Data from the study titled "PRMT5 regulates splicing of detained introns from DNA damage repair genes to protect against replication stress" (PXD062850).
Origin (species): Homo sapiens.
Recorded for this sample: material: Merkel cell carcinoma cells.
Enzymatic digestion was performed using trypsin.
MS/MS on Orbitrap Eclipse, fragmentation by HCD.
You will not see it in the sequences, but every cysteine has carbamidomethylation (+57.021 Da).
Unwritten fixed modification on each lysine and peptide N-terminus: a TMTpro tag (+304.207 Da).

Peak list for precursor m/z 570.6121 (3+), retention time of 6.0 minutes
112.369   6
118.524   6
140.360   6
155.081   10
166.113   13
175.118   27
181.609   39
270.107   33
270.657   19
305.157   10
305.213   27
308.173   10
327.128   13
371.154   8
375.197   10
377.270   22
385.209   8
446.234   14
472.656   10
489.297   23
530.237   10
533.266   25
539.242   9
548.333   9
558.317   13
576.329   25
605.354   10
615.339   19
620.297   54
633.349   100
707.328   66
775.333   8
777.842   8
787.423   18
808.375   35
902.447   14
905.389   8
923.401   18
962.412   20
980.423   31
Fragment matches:
b(4): 633.349
y(7): 707.328
y(6): 620.297
y(8): 808.375
PGD internal: 270.107
y(10): 980.423
intact tag: 305.213
y(1): 175.118
y(5): 533.266
b(3): 576.329
b(2): 489.297
y(10)-H2O: 962.412
b(4)-H2O: 615.339
y(9): 923.401
b(6): 787.423
y(4): 446.234
b(7): 902.447
GPGD internal: 327.128
b(3)-H2O: 558.317
y(3): 375.197
y(11)-H2O 2+: 530.237
GP internal: 155.081
a(4): 605.354
y(11) 2+: 539.242
a(3): 548.333
y(9)-H2O: 905.389
PGDT internal: 371.154
Sequence: PSSGPGDTSSSAAER (99%)
Modified residues: only the fixed ones
Molecular formula: C62[13C]7H113N19[15N]2O29
Precursor mass error: -2.6 ppm
Share of listed intensity explained: 80%
Cleavages seen: 12 of 14
Organism: Homo sapiens
Order not fixed by the main ion series: P1-S2, A13-E14